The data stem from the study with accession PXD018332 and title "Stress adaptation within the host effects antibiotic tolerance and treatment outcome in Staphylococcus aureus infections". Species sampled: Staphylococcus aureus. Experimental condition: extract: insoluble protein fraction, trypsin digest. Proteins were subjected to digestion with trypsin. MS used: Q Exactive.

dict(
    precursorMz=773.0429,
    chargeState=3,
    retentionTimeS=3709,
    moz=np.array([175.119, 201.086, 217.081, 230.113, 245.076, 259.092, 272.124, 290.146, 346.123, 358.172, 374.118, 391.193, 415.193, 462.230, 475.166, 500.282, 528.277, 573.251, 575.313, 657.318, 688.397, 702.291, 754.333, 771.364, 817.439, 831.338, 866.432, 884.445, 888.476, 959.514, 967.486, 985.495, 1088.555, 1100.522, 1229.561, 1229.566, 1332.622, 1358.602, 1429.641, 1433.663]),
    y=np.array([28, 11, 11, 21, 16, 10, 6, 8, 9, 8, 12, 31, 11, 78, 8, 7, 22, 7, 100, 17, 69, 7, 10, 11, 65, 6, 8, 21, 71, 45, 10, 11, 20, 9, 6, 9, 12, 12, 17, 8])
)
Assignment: TQQGIENLTDEEAAEIIATDR 99%
Formula: C95H157N27O40
Theoretical neutral mass: 2316.1081 Da
Error: -0.5 ppm
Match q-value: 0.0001
Precursor neutral mass: 2316.107 Da
Residues whose order the peaks leave open: T1-Q2
Assignments: y1 175.119, int(EA) 201.086, int(TD) 217.081, b2 230.113, int(DE) 245.076, int(EE) 259.092, int(EAA) 272.124, y2 290.146, int(TDE) 346.123, b3 358.172, int(DEE) 374.118, y3 391.193, b4 415.193, y4 462.230, int(TDEE) 475.166, a5 500.282, b5 528.277, y5 575.313, b6 657.318, y6 688.397, b7-NH3 754.333, b7 771.364, y7 817.439, b8-H2O 866.432, b8 884.445, y8 888.476, y9 959.514, b9-H2O 967.486, b9 985.495, y10 1088.555, b10 1100.522, b11 1229.566, y12 1332.622, b12 1358.602, b13 1429.641, y13 1433.663